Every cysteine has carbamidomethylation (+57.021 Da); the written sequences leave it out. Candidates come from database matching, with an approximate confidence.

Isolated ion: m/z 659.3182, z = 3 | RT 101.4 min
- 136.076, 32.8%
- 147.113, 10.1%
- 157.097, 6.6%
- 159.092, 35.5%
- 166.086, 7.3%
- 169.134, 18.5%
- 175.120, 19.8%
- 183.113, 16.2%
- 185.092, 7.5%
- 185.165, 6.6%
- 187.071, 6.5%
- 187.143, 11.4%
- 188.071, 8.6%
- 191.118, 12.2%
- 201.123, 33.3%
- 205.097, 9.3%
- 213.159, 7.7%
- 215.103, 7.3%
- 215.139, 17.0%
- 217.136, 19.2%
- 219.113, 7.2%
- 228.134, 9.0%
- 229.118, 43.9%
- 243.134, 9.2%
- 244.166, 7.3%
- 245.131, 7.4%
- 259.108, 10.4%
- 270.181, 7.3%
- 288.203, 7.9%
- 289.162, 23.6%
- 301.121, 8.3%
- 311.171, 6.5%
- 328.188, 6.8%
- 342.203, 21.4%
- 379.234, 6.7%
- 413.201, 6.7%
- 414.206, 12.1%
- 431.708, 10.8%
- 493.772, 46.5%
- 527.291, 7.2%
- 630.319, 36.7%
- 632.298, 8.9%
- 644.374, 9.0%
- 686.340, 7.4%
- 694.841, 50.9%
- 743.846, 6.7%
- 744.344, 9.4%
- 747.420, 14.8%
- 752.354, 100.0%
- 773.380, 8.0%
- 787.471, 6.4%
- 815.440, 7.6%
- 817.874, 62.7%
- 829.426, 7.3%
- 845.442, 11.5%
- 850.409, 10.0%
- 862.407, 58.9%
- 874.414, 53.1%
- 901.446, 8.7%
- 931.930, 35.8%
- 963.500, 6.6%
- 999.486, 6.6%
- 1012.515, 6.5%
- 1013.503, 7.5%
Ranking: {"LDLMDEGTDARDILENR": "firm"}
Modifications: none | Molecular formula: C80H134N24O32S | Mass error: +0.6 ppm | Explained intensity: 56% | Backbone bonds with an ion: 10 of 16 | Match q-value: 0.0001 | Precursor neutral mass: 1974.933 Da | Order not shown by the fragments: G7-D9, A10-D12, I13-E15
Explained peaks: 175.12 = y1, 187.07 = EG internal, 201.12 = a2, 215.14 = LE-CO internal, 217.14 = LM-CO internal, 229.12 = b2, 243.13 = LE internal, 245.13 = LM internal, 289.16 = y2, 342.20 = b3, 493.77 = y8²⁺, 630.32 = y11²⁺, 644.37 = y5, 694.84 = y12²⁺, 743.85 = y13-NH3²⁺, 744.34 = y13-NH3²⁺+i, 752.35 = y13²⁺, 817.87 = y14²⁺, 874.41 = y15²⁺, 931.93 = y16²⁺

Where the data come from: Sample species: Nematostella vectensis. Digestion was done with trypsin. MS/MS on Q Exactive, fragmentation by HCD.